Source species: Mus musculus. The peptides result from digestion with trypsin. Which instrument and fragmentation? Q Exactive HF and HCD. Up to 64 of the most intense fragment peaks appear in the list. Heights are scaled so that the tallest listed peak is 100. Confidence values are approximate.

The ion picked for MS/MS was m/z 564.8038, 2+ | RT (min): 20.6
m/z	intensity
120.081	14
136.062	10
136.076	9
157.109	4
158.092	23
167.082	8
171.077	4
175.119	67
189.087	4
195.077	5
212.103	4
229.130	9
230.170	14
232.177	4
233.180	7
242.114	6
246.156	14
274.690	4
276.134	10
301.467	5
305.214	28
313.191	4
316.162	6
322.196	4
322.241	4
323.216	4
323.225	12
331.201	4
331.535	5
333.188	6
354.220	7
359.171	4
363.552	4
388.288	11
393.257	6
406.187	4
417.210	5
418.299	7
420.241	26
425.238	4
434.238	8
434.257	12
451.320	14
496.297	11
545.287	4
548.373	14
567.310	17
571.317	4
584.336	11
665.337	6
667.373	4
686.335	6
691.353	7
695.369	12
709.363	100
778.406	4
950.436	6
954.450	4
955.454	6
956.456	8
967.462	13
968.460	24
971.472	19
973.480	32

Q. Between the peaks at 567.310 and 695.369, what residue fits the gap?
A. It works out to 128.059, which fits glutamine (Q) (residue mass 128.059).

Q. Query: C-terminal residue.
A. R, arginine.

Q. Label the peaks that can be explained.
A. y1 +R = 175.119 | y2 +A = 246.156 | y3 +S = 333.188 | y4 +T = 434.238 | y6 +FQ = 709.363 | b1 +(+304.21)-D = 420.241 | b2 +F = 567.310 | b3 +Q = 695.369 | y1-H2O = 157.109 | y1-NH3 = 158.092 | y2-NH3 = 229.130 | y3-NH3 = 316.162 | y4-NH3 = 417.210 | y6-H2O = 691.353 | b4-H2O = 778.406 | a3 = 667.373 | int TS-H2O = 171.077 | int TS = 189.087 | int FQ = 276.134 | imm(F) = 120.081 | intact tag = 305.214

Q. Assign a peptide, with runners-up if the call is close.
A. (+304.21)-DFQTSAR
Reliability: very high, 99%